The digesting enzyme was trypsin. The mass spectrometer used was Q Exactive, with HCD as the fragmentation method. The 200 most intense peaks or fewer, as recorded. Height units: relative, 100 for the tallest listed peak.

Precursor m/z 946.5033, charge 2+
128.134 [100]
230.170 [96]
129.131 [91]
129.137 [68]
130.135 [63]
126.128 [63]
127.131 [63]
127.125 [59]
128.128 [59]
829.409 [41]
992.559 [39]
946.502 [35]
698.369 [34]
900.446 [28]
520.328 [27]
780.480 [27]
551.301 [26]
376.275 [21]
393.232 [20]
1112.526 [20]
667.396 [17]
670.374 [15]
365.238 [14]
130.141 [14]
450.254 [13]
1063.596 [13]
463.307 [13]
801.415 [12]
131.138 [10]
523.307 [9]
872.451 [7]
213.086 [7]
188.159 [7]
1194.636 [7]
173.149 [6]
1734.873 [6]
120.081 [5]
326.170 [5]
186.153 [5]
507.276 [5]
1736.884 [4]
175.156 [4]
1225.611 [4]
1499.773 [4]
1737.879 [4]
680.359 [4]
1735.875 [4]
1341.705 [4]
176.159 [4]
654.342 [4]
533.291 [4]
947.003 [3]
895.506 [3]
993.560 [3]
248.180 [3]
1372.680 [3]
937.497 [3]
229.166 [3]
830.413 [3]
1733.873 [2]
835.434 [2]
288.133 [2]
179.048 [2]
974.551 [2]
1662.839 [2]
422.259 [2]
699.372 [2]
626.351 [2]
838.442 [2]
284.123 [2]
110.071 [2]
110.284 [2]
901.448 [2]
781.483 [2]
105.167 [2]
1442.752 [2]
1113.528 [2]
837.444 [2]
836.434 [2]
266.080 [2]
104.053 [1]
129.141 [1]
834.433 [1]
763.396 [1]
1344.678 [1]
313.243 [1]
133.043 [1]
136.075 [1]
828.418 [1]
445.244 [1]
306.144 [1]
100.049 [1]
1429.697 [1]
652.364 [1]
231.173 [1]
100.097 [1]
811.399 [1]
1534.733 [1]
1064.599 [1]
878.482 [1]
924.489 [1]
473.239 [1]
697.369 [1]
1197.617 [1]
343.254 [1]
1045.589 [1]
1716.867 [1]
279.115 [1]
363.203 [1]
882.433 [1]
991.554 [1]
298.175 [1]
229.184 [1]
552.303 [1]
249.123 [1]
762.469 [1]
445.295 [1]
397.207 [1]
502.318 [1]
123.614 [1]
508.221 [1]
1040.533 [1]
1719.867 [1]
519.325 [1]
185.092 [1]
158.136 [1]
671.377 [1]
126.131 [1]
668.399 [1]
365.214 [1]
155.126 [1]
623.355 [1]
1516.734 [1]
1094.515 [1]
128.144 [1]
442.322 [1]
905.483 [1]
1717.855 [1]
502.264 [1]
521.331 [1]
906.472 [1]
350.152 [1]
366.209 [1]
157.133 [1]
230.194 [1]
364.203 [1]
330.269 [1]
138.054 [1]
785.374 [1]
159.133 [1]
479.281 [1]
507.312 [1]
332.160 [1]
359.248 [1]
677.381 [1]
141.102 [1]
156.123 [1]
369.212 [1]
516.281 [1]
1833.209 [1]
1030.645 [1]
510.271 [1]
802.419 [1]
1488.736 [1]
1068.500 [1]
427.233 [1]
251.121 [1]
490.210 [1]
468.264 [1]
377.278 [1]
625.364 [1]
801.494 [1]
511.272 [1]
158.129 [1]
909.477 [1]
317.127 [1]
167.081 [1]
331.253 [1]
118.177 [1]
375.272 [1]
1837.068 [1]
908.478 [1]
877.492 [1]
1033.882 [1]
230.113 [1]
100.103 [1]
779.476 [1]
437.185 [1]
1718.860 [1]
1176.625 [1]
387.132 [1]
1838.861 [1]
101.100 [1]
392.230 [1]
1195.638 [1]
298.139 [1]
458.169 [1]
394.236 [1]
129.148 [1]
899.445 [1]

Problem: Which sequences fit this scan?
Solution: [+229.1629]-YGTFMAPDLFGSK[+229.1629] 99%

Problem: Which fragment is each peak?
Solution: Imm-M 104.053; Imm-F 120.081; tag reporter 126.128; tag reporter 126.131; tag reporter 127.125; tag reporter 127.131; tag reporter 128.128; tag reporter 128.134; tag reporter 129.131; tag reporter 129.137; tag reporter 129.141; tag reporter 130.135; tag reporter 130.141; tag reporter 131.138; Imm-Y 136.075; int PD-CO 185.092; int PD 213.086; intact tag 230.170; intact tag isotope 231.173; int TF 249.123; int FM-CO 251.121; int FM 279.115; int APD 284.123; int GTF-H2O 288.133; int GTF 306.144; int PDL 326.170; int FMA 350.152; y1-NH3 359.248; a1 365.238; y1 376.275; y1 isotope 377.278; b1 393.232; b1 isotope 394.236; int APDL 397.207; a2 422.259; int GTFM 437.185; y2-H2O 445.295; b2 450.254; y2 463.307; int PDLF 473.239; y3-H2O 502.318; y3 520.328; y3 isotope 521.331; a3 523.307; b3-H2O 533.291; b3 551.301; b3 isotope 552.303; y4 667.396; y4 isotope 668.399; a4 670.374; a4 isotope 671.377; b4-H2O 680.359; b4 698.369; b4 isotope 699.372; y5-H2O 762.469; y5 780.480; y5 isotope 781.483; a5 801.415; a5 isotope 802.419; b5-H2O 811.399; b5 829.409; b5 isotope 830.413; a6 872.451; y6-H2O 877.492; y6-NH3 878.482; b6-H2O 882.433; y6 895.506; b6 900.446; b6 isotope 901.448; prec-H2O 2+ 937.497; prec 2+ 946.502; prec 2+ isotope 947.003; y7-H2O 974.551; y7 992.559; y7 isotope 993.560; y8-H2O 1045.589; y8 1063.596; y8 isotope 1064.599; b8-H2O 1094.515; b8 1112.526; b8 isotope 1113.528; y9-H2O 1176.625; y9 1194.636; y9 isotope 1195.638; a9 1197.617; b9 1225.611; y10 1341.705; a10 1344.678; b10 1372.680; b11 1429.697; y11 1442.752; a12 1488.736; y12 1499.773; b12 1516.734

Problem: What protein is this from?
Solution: Cytosolic phospholipase A2 (Pla2g4a, P47713), residues 359 to 371.

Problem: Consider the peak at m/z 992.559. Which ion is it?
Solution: That peak, m/z 992.559, is y7: the last 7 residues (PDLFGSK), charge 1+.